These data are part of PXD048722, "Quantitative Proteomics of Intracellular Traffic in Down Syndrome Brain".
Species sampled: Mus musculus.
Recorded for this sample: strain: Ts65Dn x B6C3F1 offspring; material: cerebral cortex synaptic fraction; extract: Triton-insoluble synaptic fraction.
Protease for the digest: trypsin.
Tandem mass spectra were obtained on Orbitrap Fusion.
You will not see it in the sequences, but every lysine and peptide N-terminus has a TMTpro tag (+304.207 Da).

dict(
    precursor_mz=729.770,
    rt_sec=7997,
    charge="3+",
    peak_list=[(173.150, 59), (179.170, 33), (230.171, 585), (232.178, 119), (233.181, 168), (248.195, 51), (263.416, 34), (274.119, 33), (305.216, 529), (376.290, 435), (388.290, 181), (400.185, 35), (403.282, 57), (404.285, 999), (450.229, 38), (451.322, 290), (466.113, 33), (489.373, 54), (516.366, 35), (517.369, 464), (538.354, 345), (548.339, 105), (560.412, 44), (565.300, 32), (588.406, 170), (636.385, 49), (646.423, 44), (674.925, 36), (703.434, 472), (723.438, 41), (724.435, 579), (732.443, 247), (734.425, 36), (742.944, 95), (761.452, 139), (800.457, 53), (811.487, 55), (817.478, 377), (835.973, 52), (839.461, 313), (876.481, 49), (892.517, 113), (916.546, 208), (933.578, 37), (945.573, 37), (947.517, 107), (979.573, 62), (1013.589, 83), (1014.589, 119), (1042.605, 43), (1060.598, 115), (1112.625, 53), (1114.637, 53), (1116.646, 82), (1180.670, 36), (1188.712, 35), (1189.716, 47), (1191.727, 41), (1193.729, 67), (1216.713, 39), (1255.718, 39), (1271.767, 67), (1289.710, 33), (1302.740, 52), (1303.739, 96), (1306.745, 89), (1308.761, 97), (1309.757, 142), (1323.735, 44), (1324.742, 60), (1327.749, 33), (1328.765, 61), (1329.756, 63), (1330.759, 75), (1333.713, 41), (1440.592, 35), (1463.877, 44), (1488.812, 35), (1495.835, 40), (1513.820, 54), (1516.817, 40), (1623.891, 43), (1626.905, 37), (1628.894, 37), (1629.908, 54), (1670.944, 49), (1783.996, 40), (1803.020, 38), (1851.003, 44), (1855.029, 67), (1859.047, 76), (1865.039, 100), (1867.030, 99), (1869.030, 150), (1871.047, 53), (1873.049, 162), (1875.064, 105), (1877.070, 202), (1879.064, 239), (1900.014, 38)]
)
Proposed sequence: VIADNVKDWSK
Reliability: 99%
Also possible: none
Mods: only the fixed ones
Chemical formula: C81[13C]21H166N18[15N]6O27
Share of listed intensity explained: 55%
Bonds covered: 10 of 10
Protein match: Triosephosphate isomerase (Tpi1, P17751)
Neutral mass: 2186.288 Da
Order taken from the database: none
Peak annotations: 451.32 -> y1 | 538.35 -> y2 | 724.44 -> y3 | 839.46 -> y4 | 1271.77 -> y5 | 636.39 -> y5 2+ | 742.94 -> y7 2+ | 800.46 -> y8 2+ | 1670.94 -> y9 | 835.97 -> y9 2+ | 892.52 -> y10 2+ | 404.29 -> b1 | 517.37 -> b2 | 588.41 -> b3 | 703.43 -> b4 | 817.48 -> b5 | 916.55 -> b6 | 674.93 -> b7 2+ | 1463.88 -> b8 | 732.44 -> b8 2+ | 734.43 -> y7-NH3 2+ | 723.44 -> b8-H2O 2+ | 376.29 -> a1 | 489.37 -> a2 | 560.41 -> a3 | 274.12 -> int WS | 400.19 -> int ADNV | 548.34 -> int KD | 646.42 -> int NVK | 761.45 -> int DNVK | 305.22 -> whole tag